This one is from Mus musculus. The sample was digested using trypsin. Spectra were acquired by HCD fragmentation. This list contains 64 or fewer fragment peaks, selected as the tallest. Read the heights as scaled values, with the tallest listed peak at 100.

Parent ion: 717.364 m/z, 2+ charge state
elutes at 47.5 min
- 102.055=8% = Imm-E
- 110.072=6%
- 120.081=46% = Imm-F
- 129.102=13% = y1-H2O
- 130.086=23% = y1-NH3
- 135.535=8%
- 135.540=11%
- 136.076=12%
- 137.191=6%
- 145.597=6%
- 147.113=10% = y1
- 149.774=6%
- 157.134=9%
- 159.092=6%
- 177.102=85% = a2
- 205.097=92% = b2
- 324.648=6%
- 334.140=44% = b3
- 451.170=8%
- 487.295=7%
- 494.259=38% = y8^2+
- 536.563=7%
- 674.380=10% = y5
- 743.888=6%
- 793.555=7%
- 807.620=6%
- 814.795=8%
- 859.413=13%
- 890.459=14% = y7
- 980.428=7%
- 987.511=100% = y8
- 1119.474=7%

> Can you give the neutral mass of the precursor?
1432.713 Da, where the mass equals 2 times (m/z − 1.00728).

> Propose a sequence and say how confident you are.
GFELPSEIEREK [good, 90%]

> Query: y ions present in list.
y1, y5, y7 and y8.